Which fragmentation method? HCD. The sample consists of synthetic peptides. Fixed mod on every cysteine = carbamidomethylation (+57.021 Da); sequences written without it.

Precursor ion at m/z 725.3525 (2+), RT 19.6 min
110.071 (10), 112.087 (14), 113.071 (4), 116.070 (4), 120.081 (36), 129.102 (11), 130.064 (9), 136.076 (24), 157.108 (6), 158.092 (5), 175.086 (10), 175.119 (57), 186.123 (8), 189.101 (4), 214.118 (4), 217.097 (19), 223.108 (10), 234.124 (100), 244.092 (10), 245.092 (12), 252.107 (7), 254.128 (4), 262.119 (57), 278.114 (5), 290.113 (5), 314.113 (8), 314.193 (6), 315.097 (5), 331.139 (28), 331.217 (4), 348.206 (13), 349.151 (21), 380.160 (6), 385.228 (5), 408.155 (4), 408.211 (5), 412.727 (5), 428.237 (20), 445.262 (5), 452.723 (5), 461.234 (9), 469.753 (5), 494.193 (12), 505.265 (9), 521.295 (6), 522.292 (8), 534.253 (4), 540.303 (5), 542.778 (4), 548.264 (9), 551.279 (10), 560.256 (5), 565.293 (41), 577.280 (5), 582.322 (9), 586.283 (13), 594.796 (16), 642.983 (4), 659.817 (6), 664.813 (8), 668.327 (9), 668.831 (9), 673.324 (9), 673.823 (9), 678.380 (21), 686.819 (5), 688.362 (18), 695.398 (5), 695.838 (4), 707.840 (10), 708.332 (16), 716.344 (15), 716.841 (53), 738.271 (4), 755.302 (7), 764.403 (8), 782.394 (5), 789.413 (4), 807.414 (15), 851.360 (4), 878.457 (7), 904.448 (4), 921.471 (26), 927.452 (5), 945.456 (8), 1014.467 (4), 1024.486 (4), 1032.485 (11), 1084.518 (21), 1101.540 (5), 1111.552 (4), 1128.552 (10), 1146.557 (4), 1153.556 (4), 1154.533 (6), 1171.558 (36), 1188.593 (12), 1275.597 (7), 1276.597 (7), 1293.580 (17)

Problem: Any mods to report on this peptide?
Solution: No, nothing to report.

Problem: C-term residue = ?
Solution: Arginine [R].

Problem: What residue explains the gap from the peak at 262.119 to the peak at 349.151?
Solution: It works out to 87.032, which fits serine (S) (residue mass 87.032).

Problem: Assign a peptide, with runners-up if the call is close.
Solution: NFSYNEIHNRR
Match confidence: 99%

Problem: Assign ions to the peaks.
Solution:
* 110.07 = imm. H
* 112.09 = imm. R-17
* 120.08 = imm. F
* 136.08 = imm. Y
* 157.11 = y(1)-18
* 158.09 = y(1)-17
* 175.12 = y(1)
* 234.12 = a(2)
* 244.09 = int(NE)
* 245.09 = b(2)-17
* 252.11 = int(HN)
* 262.12 = b(2)
* 278.11 = int(YN)
* 314.19 = y(2)-17
* 331.14 = b(3)-18
* 331.22 = y(2)
* 348.21 = y(5)^2
* 349.15 = b(3)
* 408.21 = int(HNR)
* 412.73 = y(6)^2
* 428.24 = y(3)-17
* 445.26 = y(3)
* 461.23 = y(7)-17^2
* 469.75 = y(7)^2
* 521.30 = int(IHNR)
* 542.78 = y(8)-17^2
* 551.28 = y(8)^2
* 560.26 = b(9)^2
* 565.29 = y(4)-17
* 582.32 = y(4)
* 586.28 = y(9)-17^2
* 594.80 = y(9)^2
* 659.82 = y(10)-17^2
* 668.33 = y(10)^2
* 668.83 = y(10)^2 isotope
* 678.38 = y(5)-17
* 695.40 = y(5)
* 716.34 = precursor-18^2
* 716.84 = precursor-17^2
* 738.27 = b(6)-17
* 755.30 = b(6)
* 807.41 = y(6)-17
* 851.36 = b(7)-17
* 921.47 = y(7)-17
* 1084.52 = y(8)-17
* 1101.54 = y(8)
* 1171.56 = y(9)-17
* 1188.59 = y(9)
* 1275.60 = b(10)
* 1276.60 = b(10) isotope

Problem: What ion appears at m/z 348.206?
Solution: m/z 348.206 is y(5)^2: the last 5 residues (IHNRR), charge 2+.

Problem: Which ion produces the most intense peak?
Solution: The ion observed at m/z 234.124 is a(2). It represents the first 2 residues (NF), charge 1+, minus CO.

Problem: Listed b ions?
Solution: b2, b3, b6, b9 and b10.

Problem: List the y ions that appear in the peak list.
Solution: y1, y2, y3, y4, y5, y6, y7, y8, y9 and y10.